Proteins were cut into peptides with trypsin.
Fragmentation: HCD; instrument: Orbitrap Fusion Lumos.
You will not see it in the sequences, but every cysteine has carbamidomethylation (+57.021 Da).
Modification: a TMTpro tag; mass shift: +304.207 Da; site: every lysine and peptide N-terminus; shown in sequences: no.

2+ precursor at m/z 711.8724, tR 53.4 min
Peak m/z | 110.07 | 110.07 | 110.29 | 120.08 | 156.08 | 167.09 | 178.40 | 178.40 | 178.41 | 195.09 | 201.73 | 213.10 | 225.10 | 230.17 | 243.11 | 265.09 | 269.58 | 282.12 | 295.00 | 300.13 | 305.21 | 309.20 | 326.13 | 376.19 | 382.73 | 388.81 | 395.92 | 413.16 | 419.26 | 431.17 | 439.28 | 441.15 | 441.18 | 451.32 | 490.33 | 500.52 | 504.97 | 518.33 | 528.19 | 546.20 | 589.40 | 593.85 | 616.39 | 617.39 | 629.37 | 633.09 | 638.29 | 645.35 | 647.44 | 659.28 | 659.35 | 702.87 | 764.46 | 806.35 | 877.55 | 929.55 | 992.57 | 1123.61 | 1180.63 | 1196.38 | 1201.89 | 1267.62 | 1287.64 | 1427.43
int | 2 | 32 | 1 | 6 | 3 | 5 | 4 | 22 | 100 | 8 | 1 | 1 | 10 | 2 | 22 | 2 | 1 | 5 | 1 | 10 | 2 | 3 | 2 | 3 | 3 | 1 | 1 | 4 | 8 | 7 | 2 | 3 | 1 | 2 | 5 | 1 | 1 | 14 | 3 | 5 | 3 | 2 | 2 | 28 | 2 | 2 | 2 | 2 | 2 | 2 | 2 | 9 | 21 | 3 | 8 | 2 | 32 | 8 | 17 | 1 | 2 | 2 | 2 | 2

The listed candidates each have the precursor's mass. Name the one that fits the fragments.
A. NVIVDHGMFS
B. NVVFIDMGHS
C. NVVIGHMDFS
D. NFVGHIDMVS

The answer is B. Matched ions (b and y): 4 for A, 15 for B, 5 for C and 2 for D.

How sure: near certain, 99%
Peak annotations: 110.07 [imm(H)], 120.08 [imm(F)], 167.09 [internal GH-CO], 195.09 [internal GH], 225.10 [y2-H2O], 243.11 [y2], 282.12 [y3-H2O], 300.13 [y3], 305.21 [tag ion], 326.13 [internal MGH], 376.19 [internal FID], 413.16 [y4-H2O], 419.26 [b1], 431.17 [y4], 441.15 [internal DMGH], 490.33 [a2], 518.33 [b2], 528.19 [y5-H2O], 546.20 [y5], 589.40 [a3], 617.39 [b3], 659.28 [y6], 659.35 [b9(2+)], 702.87 [p-H2O(2+)], 764.46 [b4], 806.35 [y7], 877.55 [b5], 992.57 [b6], 1123.61 [b7], 1180.63 [b8]